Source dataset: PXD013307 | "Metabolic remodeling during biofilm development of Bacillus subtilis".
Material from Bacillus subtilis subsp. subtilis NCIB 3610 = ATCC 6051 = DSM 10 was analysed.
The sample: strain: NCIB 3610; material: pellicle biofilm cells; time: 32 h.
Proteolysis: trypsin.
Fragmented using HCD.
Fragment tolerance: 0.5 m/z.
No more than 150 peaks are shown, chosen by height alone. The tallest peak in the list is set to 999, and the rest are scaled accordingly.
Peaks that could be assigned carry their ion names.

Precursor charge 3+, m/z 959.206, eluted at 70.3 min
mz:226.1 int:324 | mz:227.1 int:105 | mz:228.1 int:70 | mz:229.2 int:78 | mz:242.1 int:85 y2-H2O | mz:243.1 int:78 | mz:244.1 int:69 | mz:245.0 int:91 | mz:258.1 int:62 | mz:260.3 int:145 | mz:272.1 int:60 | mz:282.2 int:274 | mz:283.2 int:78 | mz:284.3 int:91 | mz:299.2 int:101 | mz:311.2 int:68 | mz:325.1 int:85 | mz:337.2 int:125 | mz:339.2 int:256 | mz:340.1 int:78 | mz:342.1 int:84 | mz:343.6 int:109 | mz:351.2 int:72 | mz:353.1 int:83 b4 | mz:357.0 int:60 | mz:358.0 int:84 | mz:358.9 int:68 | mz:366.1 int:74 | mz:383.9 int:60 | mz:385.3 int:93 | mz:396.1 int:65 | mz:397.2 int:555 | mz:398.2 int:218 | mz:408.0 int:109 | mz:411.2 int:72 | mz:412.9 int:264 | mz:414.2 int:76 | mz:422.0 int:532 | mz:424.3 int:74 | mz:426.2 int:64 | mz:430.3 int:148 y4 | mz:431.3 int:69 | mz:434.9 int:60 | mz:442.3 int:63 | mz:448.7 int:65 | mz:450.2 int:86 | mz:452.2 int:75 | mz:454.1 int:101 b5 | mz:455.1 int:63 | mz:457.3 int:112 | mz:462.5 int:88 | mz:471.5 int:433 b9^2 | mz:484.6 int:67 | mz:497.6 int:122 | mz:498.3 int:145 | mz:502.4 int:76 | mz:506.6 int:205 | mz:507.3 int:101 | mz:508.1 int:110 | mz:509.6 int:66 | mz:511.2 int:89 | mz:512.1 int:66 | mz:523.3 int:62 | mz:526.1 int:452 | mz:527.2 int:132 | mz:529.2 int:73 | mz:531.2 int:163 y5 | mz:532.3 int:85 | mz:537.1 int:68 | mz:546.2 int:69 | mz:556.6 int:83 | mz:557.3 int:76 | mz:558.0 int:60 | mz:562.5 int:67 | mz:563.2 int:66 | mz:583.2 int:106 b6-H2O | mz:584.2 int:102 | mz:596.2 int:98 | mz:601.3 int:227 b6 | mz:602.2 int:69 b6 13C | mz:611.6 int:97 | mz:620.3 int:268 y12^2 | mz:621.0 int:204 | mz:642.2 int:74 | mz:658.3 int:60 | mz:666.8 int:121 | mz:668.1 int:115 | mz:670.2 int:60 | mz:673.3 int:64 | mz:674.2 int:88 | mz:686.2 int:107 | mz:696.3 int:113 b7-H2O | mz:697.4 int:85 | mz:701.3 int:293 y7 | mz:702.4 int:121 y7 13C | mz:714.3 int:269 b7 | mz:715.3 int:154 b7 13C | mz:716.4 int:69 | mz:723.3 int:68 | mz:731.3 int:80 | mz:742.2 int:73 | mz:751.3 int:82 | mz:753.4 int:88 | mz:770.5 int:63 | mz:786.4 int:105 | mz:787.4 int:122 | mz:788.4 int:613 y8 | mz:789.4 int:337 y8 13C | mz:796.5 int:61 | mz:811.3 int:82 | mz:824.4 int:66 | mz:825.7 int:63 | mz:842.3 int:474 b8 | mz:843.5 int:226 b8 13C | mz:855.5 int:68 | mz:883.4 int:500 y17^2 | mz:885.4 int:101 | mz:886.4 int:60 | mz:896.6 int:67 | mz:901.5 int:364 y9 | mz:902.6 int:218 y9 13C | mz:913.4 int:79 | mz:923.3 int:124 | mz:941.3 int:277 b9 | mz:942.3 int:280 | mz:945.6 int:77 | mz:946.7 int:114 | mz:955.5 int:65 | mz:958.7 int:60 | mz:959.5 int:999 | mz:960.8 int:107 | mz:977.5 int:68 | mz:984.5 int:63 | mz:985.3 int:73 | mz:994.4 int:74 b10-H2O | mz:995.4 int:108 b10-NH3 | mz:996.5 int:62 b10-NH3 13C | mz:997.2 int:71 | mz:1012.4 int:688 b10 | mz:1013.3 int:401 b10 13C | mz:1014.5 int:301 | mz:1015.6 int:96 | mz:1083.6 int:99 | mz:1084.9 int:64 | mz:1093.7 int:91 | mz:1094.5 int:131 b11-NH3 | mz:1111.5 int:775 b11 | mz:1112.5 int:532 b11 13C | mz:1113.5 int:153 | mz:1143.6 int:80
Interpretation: TGGHTFIQVAVPALDEPQLLSGLTGLLK
Match probability: 99%
Modifications: none | Monoisotopic mass: 2874.5855 Da | Bonds covered: 14 of 27 | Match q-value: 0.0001 | Protein: Polyketide synthase PksL (pksL, Q05470) | Measured neutral mass: 2874.596 Da | Order not fixed by the main ion series: T1-H4, P12-E16, P17-L19, G22-L23, G25-K28